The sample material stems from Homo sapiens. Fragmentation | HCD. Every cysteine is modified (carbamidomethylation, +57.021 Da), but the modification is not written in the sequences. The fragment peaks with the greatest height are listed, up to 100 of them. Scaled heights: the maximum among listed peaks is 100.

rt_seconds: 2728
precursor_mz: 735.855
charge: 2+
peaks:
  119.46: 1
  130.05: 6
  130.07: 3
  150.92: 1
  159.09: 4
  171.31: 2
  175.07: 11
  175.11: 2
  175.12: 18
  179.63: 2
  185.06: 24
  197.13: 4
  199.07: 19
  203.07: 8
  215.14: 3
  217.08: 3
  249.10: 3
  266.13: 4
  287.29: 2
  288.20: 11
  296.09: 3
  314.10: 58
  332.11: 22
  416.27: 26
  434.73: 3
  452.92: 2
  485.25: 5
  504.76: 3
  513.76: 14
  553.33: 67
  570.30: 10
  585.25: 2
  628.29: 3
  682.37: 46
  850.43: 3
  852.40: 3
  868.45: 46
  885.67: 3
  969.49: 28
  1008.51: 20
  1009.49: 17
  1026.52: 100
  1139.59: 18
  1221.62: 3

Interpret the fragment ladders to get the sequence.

Precursor m/z = 735.855, charge = 2+, neutral mass = 1469.695 Da.

y ladder from the C-terminus, baseline water + proton = 19.018:
y1 175.12: +156.10 = R
y2 288.20: +113.08 = L/I
y3 416.27: +128.07 = Q
y4 553.33: +137.06 = H
y5 682.37: +129.04 = E
y6 868.45: +186.08 = W
y7 969.49: +101.04 = T
y8 1026.52: +57.03 = G
The last y ion falls 444.18 short of MH+, which corresponds to a gap (residues unknown)

b ladder (N-terminus first), start = proton (1.007):
b2 203.07: +202.06 = a gap that may be A + M, or D + S (this step gives no order)
b3 332.11: +129.04 = E

Joining the ladders at b 332.11 and y 1026.52: 113.08 = L/I

Together the steps give (202.06 Da)ELGTWEHQLR, with each open stretch written as its mass. I and L are not distinguished.

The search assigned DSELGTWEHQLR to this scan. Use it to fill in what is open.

- DS: calculated 202.059, observed 202.06
Peptide mass: 1469.690 Da (calculated).

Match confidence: firm
What each peak is: {"159.09": "immonium W", "175.07": "a2", "175.12": "y1", "185.06": "b2-H2O", "199.07": "internal SE-H2O", "203.07": "b2", "217.08": "internal SE", "266.13": "internal HQ", "288.20": "y2", "314.10": "b3-H2O", "332.11": "b3", "416.27": "y3", "434.73": "y6++", "485.25": "y7++", "504.76": "y8-H2O++", "513.76": "y8++", "553.33": "y4", "570.30": "y9++", "585.25": "b6-H2O", "682.37": "y5", "850.43": "y6-H2O", "868.45": "y6", "969.49": "y7", "1008.51": "y8-H2O", "1009.49": "y8-NH3", "1026.52": "y8"}